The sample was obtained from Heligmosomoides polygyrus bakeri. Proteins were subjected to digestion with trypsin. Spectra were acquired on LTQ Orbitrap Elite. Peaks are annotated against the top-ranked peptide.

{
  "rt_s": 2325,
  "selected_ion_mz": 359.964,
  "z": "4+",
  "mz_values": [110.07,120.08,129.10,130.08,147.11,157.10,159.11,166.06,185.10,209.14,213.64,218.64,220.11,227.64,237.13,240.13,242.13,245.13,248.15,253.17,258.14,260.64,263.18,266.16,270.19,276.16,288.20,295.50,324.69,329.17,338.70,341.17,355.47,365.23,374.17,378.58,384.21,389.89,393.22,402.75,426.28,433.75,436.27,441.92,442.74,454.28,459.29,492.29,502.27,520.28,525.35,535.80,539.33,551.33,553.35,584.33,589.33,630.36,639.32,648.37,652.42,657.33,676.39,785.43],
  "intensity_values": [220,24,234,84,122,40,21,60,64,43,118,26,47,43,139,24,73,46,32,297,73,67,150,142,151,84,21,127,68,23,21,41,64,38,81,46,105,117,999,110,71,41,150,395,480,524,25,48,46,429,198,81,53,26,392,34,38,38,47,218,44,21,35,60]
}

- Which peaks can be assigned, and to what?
  H immonium = 110.07 | F immonium = 120.08 | y1-H2O = 129.10 | y1-NH3 = 130.08 | y1 = 147.11 | internal VH-CO = 209.14 | b4-H2O^2 = 218.64 | b4^2 = 227.64 | internal VH = 237.13 | internal PF = 245.13 | b2-NH3 = 253.17 | y2-H2O = 258.14 | y4^2 = 260.64 | internal HK = 266.16 | b2 = 270.19 | y2 = 276.16 | y7^3 = 295.50 | y5^2 = 324.69 | internal VHK = 365.23 | internal PFE = 374.17 | y6-H2O^2 = 384.21 | y10^3 = 389.89 | y6^2 = 393.22 | a4 = 426.28 | y7-H2O^2 = 433.75 | b4-H2O = 436.27 | y11^3 = 441.92 | b4 = 454.28 | b8^2 = 459.29 | y8^2 = 492.29 | y4-H2O = 502.27 | y4 = 520.28 | a5 = 525.35 | y9^2 = 535.80 | b5 = 553.35 | y10^2 = 584.33 | y5-H2O = 630.36 | y5 = 648.37 | b6 = 652.42 | y6 = 785.43

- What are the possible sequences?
  - IRPSVVHKPFEK, firm, 99%